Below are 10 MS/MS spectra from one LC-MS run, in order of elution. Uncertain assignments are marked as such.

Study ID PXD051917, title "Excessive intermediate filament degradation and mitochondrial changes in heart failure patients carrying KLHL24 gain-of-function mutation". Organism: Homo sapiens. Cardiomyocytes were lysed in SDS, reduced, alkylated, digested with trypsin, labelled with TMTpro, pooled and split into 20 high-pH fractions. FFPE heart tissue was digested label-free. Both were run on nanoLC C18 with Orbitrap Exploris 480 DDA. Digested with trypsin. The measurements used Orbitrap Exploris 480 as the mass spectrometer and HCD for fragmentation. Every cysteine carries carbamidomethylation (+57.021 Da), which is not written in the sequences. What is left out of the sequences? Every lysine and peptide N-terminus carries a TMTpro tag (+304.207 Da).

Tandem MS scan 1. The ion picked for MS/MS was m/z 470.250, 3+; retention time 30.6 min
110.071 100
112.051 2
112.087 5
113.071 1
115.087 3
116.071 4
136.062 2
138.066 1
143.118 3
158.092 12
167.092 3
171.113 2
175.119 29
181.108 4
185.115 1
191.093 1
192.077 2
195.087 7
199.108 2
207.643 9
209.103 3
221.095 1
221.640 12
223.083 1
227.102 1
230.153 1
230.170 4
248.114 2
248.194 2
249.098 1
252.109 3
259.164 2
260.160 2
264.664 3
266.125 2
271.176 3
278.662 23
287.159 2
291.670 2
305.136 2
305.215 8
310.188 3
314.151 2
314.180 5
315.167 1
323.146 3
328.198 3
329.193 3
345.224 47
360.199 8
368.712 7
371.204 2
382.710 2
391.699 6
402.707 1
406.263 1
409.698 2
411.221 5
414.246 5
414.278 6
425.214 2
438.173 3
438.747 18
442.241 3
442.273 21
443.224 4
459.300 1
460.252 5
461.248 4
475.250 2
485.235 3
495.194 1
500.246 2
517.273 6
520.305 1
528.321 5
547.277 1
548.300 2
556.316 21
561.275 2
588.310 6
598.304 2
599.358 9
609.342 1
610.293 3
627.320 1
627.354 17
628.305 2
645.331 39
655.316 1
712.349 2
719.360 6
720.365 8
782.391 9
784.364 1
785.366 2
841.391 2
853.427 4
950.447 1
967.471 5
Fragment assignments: y1 (175.119), y3 (345.224), y4 (460.252), y5 (517.273), y6 (588.310), y7 (645.331), y8 (782.391), y8^2 (391.699), y9 (853.427), y10 (967.471), b1 (442.273), b1^2 (221.640), b2 (556.316), b2^2 (278.662), b3 (627.354), b3^2 (314.180), b4^2 (382.710), b5^2 (411.221), b7^2 (475.250), b9^2 (561.275), y1-17 (158.092), y2-17 (271.176), y3-17 (328.198), y4-18 (442.241), y4-17 (443.224), y5-17 (500.246), y7-17 (628.305), y10-17 (950.447), b3-18 (609.342), b5-17^2 (402.707), a1 (414.278), a2 (528.321), a3 (599.358), internal GL-28 (143.118), internal HG-28 (167.092), internal GL (171.113), internal AH-28 (181.108), internal HG (195.087), internal AH (209.103), internal AHG (266.125), internal NAH (323.146), imm(H) (110.071), imm(R-17) (112.087), cleaved tag (305.215)
What it could be:
- HNAHGAGN[Deamidated]GLR: 0.99
Chemical formula: C52[13C]7H94N20[15N]2O18
Share of listed intensity explained: 75%
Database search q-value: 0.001
From protein: Protein phosphatase 1B (PPM1B, O75688)

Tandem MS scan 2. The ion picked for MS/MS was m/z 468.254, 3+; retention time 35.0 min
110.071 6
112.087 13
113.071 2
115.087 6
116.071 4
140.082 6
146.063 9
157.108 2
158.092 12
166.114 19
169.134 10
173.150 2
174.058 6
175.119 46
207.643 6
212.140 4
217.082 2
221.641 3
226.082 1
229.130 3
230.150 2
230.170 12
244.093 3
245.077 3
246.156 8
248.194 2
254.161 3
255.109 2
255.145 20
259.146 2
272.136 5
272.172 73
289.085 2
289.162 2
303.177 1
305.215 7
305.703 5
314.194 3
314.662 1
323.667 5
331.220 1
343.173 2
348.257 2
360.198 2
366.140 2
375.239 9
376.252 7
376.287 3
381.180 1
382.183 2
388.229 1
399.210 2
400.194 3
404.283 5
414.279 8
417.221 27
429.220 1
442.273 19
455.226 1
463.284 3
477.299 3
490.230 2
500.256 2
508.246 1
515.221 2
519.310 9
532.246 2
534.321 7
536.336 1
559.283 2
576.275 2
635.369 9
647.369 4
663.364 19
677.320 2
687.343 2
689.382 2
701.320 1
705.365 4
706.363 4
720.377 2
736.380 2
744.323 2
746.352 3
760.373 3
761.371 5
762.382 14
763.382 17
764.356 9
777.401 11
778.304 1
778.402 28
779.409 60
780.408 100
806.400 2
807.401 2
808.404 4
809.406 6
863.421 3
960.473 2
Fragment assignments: y1 (175.119), y2 (246.156), y3 (360.198), y5 (576.275), y6 (677.320), y7 (764.356), y8 (863.421), y9 (960.473), b1 (442.273), b1^2 (221.641), y1-18 (157.108), y1-17 (158.092), y2-17 (229.130), y3-17 (343.173), a1 (414.279), imm(H) (110.071), imm(R-17) (112.087), cleaved tag (305.215)
What it could be:
- HPVSTSENAR as its M+1 isotope: 0.99
Chemical formula: C52[13C]7H97N17[15N]2O20
Share of listed intensity explained: 19%
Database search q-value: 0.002
From protein: Protein TASOR 2 (TASOR2, Q5VWN6)

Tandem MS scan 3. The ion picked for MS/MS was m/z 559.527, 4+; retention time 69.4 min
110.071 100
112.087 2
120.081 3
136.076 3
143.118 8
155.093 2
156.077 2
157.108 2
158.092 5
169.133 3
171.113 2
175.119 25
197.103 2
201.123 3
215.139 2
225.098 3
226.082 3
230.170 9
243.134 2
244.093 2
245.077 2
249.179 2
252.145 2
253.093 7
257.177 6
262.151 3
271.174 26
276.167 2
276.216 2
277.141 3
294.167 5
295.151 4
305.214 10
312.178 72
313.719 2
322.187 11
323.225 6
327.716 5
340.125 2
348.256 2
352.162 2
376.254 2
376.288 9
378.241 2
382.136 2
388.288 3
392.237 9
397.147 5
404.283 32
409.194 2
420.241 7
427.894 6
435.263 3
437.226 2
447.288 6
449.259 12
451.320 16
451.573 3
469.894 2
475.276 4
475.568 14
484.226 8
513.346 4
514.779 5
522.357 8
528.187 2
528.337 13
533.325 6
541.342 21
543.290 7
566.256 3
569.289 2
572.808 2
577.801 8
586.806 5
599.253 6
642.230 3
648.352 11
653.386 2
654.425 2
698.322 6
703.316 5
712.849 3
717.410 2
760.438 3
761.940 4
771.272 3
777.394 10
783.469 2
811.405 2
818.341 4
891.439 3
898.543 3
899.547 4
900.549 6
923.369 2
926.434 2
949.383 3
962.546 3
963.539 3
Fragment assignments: y1 (175.119), y2 (312.178), y4 (484.226), y5 (599.253), y6 (698.322), y7 (811.405), y8 (926.434), b1 (404.283), b2 (541.342), b2^2 (271.174), b3 (654.425), b3^2 (327.716), b4 (783.469), b4^2 (392.237), b5^2 (449.259), b6^2 (514.779), b7^2 (543.290), b8^2 (586.806), b9^3 (437.226), b10^2 (712.849), b10^3 (475.568), y1-18 (157.108), y1-17 (158.092), y2-18 (294.167), y2-17 (295.151), y3-18 (409.194), b8-18^2 (577.801), a1 (376.288), a2 (513.346), internal SH-28 (197.103), internal LE-28 (215.139), internal SH (225.098), internal EN-18 (226.082), internal LE (243.134), internal EN (244.093), internal HD (253.093), internal SHD (340.125), internal GSHD (397.147), imm(H) (110.071), imm(R-17) (112.087), cleaved tag (305.214)
What it could be:
- VHLENMGSHDIVDGN[Deamidated]HR: 0.99
Chemical formula: C87[13C]7H148N28[15N]2O31S
Share of listed intensity explained: 65%
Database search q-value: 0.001

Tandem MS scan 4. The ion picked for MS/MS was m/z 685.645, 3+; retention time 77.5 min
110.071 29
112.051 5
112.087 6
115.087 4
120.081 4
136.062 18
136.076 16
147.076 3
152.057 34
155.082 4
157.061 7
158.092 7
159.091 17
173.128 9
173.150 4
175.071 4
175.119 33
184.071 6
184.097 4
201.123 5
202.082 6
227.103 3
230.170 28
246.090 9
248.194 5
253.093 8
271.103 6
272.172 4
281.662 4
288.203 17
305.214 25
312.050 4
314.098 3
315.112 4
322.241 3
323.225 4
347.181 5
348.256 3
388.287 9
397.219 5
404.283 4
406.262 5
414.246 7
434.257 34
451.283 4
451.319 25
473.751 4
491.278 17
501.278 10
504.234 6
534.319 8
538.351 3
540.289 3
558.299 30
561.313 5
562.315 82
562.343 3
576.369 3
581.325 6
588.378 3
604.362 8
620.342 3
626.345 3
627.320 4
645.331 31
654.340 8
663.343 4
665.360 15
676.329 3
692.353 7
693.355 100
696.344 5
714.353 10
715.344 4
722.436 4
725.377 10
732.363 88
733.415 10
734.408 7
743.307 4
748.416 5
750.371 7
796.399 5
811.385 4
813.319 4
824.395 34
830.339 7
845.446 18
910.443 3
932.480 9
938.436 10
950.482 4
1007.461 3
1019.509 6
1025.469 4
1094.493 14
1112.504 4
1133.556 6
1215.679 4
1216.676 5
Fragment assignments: y1 (175.119), y2 (288.203), y7 (743.307), y8 (830.339), b1 (434.257), b2 (562.315), b3 (693.355), b4 (824.395), b5 (938.436), b6 (1025.469), b7 (1112.504), y1-17 (158.092), y4-98 (414.246), y5-98 (501.278), y6-98 (558.299), y7-98 (645.331), y8-98 (732.363), y8-17 (813.319), y9-98 (845.446), y10-98 (932.480), y11-98 (1019.509), y12-98 (1133.556), b3-17 (676.329), b6-18 (1007.461), b7-18 (1094.493), a1 (406.262), a2 (534.319), a3 (665.360), a4 (796.399), a5 (910.443), internal SS-28 (147.076), internal SS-18 (157.061), internal SI-28 (173.128), internal SS (175.071), internal NS-18 (184.071), internal SI (201.123), internal NS (202.082), internal MN (246.090), imm(R-17) (112.087), cleaved tag (305.214)
What it could be:
- EQMMNSSISSGSGS[Phospho]LR: 0.85
- EQMMNSSISSGS[Phospho]GSLR: 0.10
The fragments leave the site open.
Chemical formula: C72[13C]7H137N22[15N]2O33PS2
Share of listed intensity explained: 61%
From protein: Disks large homolog 1 (DLG1, Q12959)

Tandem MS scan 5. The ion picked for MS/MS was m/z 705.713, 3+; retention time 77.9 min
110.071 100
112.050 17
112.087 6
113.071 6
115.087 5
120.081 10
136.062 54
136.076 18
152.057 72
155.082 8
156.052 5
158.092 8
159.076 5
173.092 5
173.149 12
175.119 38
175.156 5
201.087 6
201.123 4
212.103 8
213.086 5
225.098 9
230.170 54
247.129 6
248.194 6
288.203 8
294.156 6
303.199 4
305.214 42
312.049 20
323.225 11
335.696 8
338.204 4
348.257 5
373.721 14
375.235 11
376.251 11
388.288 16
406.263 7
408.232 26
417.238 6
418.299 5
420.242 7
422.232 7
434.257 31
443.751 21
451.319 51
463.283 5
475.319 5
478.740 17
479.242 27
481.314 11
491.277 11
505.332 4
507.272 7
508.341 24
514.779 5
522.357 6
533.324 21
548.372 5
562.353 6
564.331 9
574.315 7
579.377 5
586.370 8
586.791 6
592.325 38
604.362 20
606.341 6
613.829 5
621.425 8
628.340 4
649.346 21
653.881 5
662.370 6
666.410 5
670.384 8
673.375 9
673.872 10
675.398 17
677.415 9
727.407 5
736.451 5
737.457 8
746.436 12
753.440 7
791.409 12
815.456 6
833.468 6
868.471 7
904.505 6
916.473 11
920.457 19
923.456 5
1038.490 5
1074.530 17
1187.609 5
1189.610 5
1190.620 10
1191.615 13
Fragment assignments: y1 (451.319), y2 (579.377), y3 (666.410), y4 (753.440), y5 (868.471), b2 (475.319), b3 (604.362), b4 (675.398), b5 (746.436), b6 (833.468), b7 (904.505), y2-17 (562.353), b6-18 (815.456), cleaved tag (305.214)
What it could be:
- GLEAASAAEAADSSQK as its M+1 isotope: 0.90
Chemical formula: C76[13C]14H150N20[15N]4O33
Share of listed intensity explained: 15%
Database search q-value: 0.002
From protein: Testis-specific Y-encoded-like protein 4 (TSPYL4, Q9UJ04)

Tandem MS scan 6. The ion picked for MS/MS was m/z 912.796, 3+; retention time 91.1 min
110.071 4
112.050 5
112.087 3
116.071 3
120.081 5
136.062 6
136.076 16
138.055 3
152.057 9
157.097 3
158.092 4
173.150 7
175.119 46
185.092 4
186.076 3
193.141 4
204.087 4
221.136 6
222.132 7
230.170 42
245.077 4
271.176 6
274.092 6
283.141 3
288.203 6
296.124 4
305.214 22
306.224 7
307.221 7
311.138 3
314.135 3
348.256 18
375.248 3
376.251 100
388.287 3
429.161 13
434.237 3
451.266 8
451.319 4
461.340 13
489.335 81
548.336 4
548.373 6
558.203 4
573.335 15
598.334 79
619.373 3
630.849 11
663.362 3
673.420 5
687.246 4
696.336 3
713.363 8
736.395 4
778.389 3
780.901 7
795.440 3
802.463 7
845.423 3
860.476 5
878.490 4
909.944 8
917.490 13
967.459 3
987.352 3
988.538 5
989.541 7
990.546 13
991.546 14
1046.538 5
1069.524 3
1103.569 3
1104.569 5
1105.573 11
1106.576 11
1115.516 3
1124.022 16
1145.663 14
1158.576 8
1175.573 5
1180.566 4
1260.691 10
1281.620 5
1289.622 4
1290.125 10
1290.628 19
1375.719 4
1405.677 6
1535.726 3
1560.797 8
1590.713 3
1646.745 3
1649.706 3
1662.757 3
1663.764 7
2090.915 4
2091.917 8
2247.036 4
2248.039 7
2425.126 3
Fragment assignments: y1 (175.119), y2 (288.203), y3 (451.266), y4 (598.334), y5 (713.363), y6 (1145.663), y6^2 (573.335), y7 (1260.691), y7^2 (630.849), y8 (1375.719), y10 (1560.797), y10^2 (780.901), y11^2 (845.423), y12^2 (909.944), y13^2 (967.459), y16 (2247.036), y16^2 (1124.022), y17^2 (1180.566), b1 (376.251), b2 (489.335), b4 (673.420), b5 (802.463), b6 (917.490), b7 (1046.538), b8 (1175.573), b12 (1590.713), b14^2 (1069.524), y1-17 (158.092), y2-17 (271.176), y3-17 (434.237), y5-17 (696.336), y16-17^2 (1115.516), a1 (348.256), a2 (461.340), internal PS-28 (157.097), internal PS (185.092), internal ED (245.077), internal FY-28 (283.141), internal PSE-18 (296.124), internal FY (311.138), internal PSE (314.135), internal PSED (429.161), internal DK (548.336), internal PSEDE (558.203), internal DDK (663.362), internal PSEDEE (687.246), internal DDKD (778.389), imm(R-17) (112.087), imm(F) (120.081), imm(Y) (136.076), cleaved tag (305.214), y16 isotope (2248.039)
What it could be:
- ALPSEDEEGQDDKDFYLR as its M+1 isotope: 0.99
Chemical formula: C107[13C]14H185N25[15N]4O42
Share of listed intensity explained: 67%
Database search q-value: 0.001
From protein: Nesprin-1 (SYNE1, Q8NF91)

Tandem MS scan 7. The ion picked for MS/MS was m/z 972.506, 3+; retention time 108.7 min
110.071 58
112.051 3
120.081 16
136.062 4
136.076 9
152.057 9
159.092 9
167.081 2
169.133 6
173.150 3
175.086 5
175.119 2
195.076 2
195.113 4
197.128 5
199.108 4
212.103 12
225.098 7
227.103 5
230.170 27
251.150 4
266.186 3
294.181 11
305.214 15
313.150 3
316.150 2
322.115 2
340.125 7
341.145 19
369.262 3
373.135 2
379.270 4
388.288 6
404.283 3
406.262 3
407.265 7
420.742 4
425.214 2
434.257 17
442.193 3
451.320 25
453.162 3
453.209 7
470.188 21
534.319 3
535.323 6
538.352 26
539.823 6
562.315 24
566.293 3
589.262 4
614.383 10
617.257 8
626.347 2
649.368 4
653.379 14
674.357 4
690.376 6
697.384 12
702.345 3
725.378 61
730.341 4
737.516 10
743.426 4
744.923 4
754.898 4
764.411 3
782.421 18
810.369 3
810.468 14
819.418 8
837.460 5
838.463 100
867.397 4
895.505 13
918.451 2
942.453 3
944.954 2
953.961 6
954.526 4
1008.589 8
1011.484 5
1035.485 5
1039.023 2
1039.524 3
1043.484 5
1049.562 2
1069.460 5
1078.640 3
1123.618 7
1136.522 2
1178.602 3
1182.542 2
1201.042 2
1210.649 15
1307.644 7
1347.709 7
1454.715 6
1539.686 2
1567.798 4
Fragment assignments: y1 (451.320), y2 (538.352), y3 (653.379), y4 (782.421), y5 (895.505), y6 (1008.589), y7 (1123.618), y8 (1210.649), y9 (1347.709), y9^2 (674.357), y15^2 (1039.023), b1 (434.257), b2 (562.315), b3 (725.378), b4 (838.463), b6 (1049.562), b7 (1178.602), b8 (1307.644), b9 (1454.715), b10 (1567.798), b13^2 (953.961), y4-18 (764.411), b13-18^2 (944.954), a1 (406.262), a2 (534.319), a3 (697.384), a4 (810.468), internal PN (212.103), internal HS (225.098), internal LH (251.150), internal SDL (316.150), internal HSD-18 (322.115), internal HSD (340.125), internal PNE (341.145), internal NEE (373.135), internal LHSD (453.209), internal PNEE (470.188), internal PNEEF (617.257), internal PNEEFL (730.341), imm(H) (110.071), imm(F) (120.081), imm(Y) (136.076), cleaved tag (305.214), a2 isotope (535.323), y15^2 isotope (1039.524)
What it could be:
- EQYIPNEEFLHSDLLEDSK as its M+1 isotope: 0.99
Chemical formula: C118[13C]14H202N26[15N]4O43
Share of listed intensity explained: 70%
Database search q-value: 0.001
From protein: Arylamine N-acetyltransferase 1 (NAT1, P18440)

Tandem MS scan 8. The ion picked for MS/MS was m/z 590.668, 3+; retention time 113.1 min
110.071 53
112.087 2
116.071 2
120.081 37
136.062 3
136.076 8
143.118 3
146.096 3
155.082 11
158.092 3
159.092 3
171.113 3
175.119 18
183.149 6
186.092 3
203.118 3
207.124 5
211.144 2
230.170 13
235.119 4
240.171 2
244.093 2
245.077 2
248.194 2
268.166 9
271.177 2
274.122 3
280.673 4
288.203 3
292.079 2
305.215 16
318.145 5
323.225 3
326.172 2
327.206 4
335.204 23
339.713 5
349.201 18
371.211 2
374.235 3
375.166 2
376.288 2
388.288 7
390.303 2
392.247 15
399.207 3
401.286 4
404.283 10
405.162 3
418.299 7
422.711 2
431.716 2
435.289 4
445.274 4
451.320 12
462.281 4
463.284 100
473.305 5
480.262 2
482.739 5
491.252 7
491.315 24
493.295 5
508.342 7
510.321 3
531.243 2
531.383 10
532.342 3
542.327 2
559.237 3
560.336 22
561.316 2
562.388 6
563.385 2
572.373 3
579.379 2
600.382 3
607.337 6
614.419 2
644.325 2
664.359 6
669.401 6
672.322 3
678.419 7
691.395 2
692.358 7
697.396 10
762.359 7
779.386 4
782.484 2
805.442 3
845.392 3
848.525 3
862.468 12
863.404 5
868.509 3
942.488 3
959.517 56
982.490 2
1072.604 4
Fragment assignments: y1 (175.119), y2 (288.203), y3 (401.286), y4 (561.316), y5 (692.358), y6 (805.442), y7 (862.468), y8 (959.517), y8^2 (480.262), y9 (1072.604), b1 (392.247), b2 (463.284), b3 (560.336), b4 (697.396), b4^2 (349.201), y1-17 (158.092), y2-17 (271.177), y8-17 (942.488), b2-18 (445.274), b3-18 (542.327), a2 (435.289), a3 (532.342), a4 (669.401), internal GL-28 (143.118), internal PG (155.082), internal GL (171.113), internal LP-28 (183.149), internal PH-28 (207.124), internal LP (211.144), internal PH (235.119), internal LPG (268.166), internal CL (274.122), internal MC (292.079), internal PGLM (399.207), internal LMC (405.162), internal PGLMC (559.237), internal PGLMCL (672.322), imm(H) (110.071), imm(R-17) (112.087), cleaved tag (305.215)
What it could be:
- SAPHLPGLMCLLR as its M+1 isotope: 0.99
Chemical formula: C72[13C]7H134N20[15N]2O19S2
Share of listed intensity explained: 57%
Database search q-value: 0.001
From protein: Proline-, glutamic acid- and leucine-rich protein 1 (PELP1, Q8IZL8)

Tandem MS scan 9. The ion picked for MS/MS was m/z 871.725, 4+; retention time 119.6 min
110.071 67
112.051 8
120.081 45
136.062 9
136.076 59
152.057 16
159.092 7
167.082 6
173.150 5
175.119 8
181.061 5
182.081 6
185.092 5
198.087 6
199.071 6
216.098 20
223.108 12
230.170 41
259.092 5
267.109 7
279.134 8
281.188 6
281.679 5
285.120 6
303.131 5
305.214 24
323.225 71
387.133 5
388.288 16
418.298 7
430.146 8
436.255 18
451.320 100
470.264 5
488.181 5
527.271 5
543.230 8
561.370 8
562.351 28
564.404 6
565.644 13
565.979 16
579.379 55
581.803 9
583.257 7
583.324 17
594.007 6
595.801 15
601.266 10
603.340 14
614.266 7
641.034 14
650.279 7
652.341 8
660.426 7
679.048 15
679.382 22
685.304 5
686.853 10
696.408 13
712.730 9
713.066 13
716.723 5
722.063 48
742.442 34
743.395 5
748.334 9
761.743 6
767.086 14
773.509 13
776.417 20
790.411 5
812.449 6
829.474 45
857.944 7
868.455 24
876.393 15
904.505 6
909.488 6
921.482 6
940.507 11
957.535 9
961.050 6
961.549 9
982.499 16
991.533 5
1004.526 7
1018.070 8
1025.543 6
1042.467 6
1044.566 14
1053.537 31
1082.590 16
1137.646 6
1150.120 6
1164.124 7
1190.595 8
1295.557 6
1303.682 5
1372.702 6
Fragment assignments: y1 (175.119), y10^2 (812.449), b1 (436.255), b2 (583.324), b3 (696.408), b5 (868.455), b6 (982.499), b7 (1053.537), b8 (1190.595), b8^2 (595.801), b9 (1303.682), b9^2 (652.341), b10-18 (1372.702), b10-18^2 (686.853), b11-18^2 (743.395), b14-18^2 (921.482), a7 (1025.543), internal SQS-18 (285.120), internal SQS (303.131), internal IINE (470.264), imm(H) (110.071), imm(F) (120.081), imm(Y) (136.076), cleaved tag (305.214)
What it could be:
- MFLGDNAHLSIINEYLSQSYQKFR as its M+1 isotope: 0.75
- MFLGDNAHLSIIN[Deamidated]EYLSQSYQKFR: 0.05
A deamidated peptide is hard to tell from a heavier isotope of the unmodified one.

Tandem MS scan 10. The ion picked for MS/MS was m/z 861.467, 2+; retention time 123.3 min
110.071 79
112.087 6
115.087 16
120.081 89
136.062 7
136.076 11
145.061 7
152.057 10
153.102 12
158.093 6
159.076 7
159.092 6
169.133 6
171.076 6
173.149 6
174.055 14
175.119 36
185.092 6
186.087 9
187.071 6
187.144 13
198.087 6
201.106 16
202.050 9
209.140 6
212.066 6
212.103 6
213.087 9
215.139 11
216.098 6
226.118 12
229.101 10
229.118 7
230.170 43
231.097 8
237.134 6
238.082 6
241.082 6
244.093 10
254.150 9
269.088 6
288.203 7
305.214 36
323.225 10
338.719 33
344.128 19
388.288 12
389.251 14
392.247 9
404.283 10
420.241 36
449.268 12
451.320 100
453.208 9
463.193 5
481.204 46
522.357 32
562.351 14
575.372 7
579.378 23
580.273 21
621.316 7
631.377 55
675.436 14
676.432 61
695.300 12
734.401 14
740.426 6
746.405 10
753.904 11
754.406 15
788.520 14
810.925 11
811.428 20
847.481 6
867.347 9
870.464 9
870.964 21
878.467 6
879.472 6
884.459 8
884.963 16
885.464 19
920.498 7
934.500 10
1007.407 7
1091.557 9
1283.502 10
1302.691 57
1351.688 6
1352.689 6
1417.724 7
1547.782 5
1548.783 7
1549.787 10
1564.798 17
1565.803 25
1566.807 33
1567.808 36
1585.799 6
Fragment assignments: y1 (175.119), y2 (288.203), y3 (389.251), y5 (631.377), y6 (746.405), y11 (1302.691), b1 (420.241), b3 (621.316), b4 (734.401), b5 (847.481), b7 (1091.557), y1-17 (158.093), a1 (392.247), imm(R-17) (112.087), cleaved tag (305.214)
What it could be:
- N[Deamidated]SNILEDLETLR: 0.99
Chemical formula: C67[13C]7H125N17[15N]2O27
Share of listed intensity explained: 19%
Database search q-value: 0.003
From protein: Coatomer subunit delta (ARCN1, P48444)